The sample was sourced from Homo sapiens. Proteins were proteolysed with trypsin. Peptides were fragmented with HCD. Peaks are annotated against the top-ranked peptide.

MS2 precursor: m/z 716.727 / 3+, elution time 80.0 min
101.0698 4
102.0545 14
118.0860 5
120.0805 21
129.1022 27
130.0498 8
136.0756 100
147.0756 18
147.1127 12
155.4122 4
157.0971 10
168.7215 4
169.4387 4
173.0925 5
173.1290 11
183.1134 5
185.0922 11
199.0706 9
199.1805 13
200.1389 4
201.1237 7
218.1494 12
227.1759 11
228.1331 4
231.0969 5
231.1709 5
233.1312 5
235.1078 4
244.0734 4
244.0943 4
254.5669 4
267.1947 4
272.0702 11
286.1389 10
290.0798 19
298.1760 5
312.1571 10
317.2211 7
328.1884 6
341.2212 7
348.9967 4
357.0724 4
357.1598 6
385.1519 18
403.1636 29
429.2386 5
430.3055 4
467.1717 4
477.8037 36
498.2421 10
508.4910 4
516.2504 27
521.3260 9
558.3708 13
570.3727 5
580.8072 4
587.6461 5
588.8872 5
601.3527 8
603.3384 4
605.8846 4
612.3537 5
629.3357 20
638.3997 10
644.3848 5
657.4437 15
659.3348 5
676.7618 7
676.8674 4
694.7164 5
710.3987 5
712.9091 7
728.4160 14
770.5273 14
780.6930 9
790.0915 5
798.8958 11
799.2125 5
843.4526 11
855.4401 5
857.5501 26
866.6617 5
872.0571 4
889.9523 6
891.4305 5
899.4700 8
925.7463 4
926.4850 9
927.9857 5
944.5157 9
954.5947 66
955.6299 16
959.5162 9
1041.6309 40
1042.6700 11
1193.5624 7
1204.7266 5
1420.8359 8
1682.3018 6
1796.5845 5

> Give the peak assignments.
y1 +K 147.1127, y2 +A 218.1494, y3 +V 317.2211, y4 +L 430.3055, y5 +Q 558.3708, y7 +LV 770.5273, y8 +S 857.5501, y9 +P 954.5947, y9++ 477.8037, y10 +S 1041.6309, y10++ 521.3260, b2 +EC(cam) 290.0798, b3 +I 403.1636, b4 +I 516.2504, b5 +L 629.3357, y1-H2O 129.1022, y2-H2O 200.1389, y2-NH3 201.1237, b2-H2O 272.0702, b3-H2O 385.1519, b4-H2O 498.2421, b6-H2O 710.3987, a1 102.0545, int. SP-CO 157.0971, int. SP 185.0922, int. II-CO 199.1805, int. II 227.1759, int. VQ 228.1331, int. PSL 298.1760, int. LVD 328.1884, int. LVQ 341.2212, int. LVDT 429.2386, Imm-Q 101.0698, Imm-Y 136.0756

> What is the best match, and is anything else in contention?
EC(cam)IILVDTYSPSLVQLVAK (prob. 99%)

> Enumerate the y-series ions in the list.
y1, y2, y3, y4, y5, y7, y8, y9 and y10.

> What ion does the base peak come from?
Peak at m/z 136.0756, assigned Imm-Y: the immonium ion of tyrosine.